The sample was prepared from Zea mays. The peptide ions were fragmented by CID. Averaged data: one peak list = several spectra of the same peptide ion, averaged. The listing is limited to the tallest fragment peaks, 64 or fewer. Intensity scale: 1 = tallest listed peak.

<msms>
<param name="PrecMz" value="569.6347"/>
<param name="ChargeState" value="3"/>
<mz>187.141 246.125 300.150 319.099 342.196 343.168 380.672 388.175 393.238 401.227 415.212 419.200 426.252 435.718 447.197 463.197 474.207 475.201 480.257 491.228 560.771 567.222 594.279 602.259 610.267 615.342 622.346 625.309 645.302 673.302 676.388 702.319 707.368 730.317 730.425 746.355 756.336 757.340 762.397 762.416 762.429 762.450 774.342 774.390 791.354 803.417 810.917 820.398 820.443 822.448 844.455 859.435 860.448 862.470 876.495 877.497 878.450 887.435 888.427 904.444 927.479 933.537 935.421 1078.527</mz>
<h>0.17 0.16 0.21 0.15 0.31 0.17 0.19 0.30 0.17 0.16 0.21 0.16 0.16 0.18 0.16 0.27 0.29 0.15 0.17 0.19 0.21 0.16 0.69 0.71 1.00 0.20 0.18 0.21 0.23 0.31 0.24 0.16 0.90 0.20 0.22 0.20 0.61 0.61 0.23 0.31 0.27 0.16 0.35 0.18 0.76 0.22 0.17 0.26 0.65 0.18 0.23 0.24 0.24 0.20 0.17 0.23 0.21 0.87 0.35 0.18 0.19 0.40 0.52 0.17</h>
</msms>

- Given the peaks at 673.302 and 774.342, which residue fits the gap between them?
  For a gap of 101.040, the match is threonine (T), with residue mass 101.048.

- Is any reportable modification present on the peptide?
  No.

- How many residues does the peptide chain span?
  15 residues in total.

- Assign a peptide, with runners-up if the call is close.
  RADMQATLLLDAFNK
Chance of being right: 99%
Could also be: nothing close

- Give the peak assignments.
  {"300.150": "internal LDA", "342.196": "internal LLD", "343.168": "b3", "435.718": "b8-NH3 2+", "474.207": "b4", "594.279": "y5", "602.259": "b5", "645.302": "a6", "673.302": "b6", "707.368": "y6", "746.355": "a7", "756.336": "b7-H2O", "757.340": "b7-NH3", "774.342": "b7", "803.417": "y7-NH3", "820.443": "y7", "859.435": "a8", "860.448": "a8 M+1", "887.435": "b8", "888.427": "b8 M+1", "933.537": "y8"}

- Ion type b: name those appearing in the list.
  b3, b4, b5, b6, b7 and b8.